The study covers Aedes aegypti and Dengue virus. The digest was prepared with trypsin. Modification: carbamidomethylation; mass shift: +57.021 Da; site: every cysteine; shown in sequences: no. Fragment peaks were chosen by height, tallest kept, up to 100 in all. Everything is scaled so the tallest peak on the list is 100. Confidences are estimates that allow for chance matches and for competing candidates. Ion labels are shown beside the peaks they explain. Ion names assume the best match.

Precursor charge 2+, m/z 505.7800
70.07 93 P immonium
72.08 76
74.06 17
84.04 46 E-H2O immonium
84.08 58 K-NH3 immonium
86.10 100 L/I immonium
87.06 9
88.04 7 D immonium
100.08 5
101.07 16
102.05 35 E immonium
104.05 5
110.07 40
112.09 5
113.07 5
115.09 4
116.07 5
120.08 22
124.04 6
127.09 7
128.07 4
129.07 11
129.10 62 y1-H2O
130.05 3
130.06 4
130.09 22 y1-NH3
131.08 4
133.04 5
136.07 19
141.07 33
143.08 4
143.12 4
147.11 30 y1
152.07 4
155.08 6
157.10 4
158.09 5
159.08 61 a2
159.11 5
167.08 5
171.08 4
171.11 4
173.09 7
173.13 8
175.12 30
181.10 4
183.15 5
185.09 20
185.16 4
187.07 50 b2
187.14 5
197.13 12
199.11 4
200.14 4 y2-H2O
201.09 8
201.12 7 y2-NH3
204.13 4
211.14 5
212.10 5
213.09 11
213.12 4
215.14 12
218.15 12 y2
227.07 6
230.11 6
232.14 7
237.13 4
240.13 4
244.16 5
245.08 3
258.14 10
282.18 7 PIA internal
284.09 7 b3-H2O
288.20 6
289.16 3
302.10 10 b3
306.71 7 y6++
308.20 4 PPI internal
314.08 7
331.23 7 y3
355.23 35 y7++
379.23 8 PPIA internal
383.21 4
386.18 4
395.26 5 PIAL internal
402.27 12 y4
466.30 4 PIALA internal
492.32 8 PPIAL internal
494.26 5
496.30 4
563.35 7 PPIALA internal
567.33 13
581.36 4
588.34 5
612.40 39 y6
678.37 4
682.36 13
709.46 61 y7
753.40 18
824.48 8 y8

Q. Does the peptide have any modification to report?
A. No, none.

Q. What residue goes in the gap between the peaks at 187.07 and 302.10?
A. A residue mass of 115.03, that of aspartate (D), matches the observed gap of 115.03.

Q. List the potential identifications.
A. GEDPPIALAK 99%

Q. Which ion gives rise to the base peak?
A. Peak at m/z 86.10, assigned L/I immonium: the immonium ion of leucine or isoleucine.

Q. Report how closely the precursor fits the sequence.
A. With a calculated m/z of 505.7795, the error comes to +1.0 ppm.

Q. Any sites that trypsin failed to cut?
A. Count: 0.